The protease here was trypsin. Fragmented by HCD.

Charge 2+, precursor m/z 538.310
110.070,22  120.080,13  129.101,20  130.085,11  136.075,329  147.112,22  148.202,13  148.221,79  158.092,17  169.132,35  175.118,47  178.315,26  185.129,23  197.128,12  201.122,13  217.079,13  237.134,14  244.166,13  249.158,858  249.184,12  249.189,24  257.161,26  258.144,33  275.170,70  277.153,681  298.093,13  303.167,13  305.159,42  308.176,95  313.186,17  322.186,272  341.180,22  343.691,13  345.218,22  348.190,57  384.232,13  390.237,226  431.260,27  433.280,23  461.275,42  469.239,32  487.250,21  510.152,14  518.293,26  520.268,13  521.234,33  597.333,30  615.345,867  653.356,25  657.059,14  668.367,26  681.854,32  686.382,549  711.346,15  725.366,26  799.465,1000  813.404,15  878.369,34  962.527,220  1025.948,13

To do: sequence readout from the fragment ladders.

Given a precursor m/z of 538.310 and a charge of 2+, the neutral mass equals 1074.605 Da.

The y series is read from the C-terminus and starts from water plus a proton (19.018):
y1 147.112: +128.094 = K
y2 275.170: +128.058 = Q
y ion 431.260: +156.090 = maybe R, or G + V; order not shown
y ion 518.293: +87.033 = S
y ion 615.345: +97.052 = P
y ion 686.382: +71.037 = A
y ion 799.465: +113.083 = L/I
y ion 962.527: +163.062 = Y
From the last y ion to the whole peptide (MH+): 113.09 = L/I

b ions, from the N-terminus, starting at a proton (1.007):
b2 277.153: +276.146 = maybe L/I + Y; order not shown
b3 390.237: +113.084 = L/I
b4 461.275: +71.038 = A

That gives LYLAPS[156.090 Da]QK; these steps do not settle the rest. Any L could be I.

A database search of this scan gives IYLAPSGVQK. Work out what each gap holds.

156.090: GV, 156.090 by calculation
Whole peptide: calculated 1074.607 Da, measured 1074.605.

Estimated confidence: 0.99
Ions assigned:
* 129.10 = y1-H2O
* 130.09 = y1-NH3
* 136.08 = Imm-Y
* 147.11 = y1
* 185.13 = int. LA
* 249.16 = a2
* 257.16 = y2-H2O
* 258.14 = y2-NH3
* 275.17 = y2
* 277.15 = b2
* 308.18 = y6++
* 341.18 = int. PSGV
* 343.69 = y7++
* 348.19 = int. YLA
* 390.24 = b3
* 431.26 = y4
* 433.28 = a4
* 461.28 = b4
* 469.24 = int. PSGVQ
* 518.29 = y5
* 597.33 = y6-H2O
* 615.35 = y6
* 668.37 = y7-H2O
* 686.38 = y7
* 799.47 = y8
* 962.53 = y9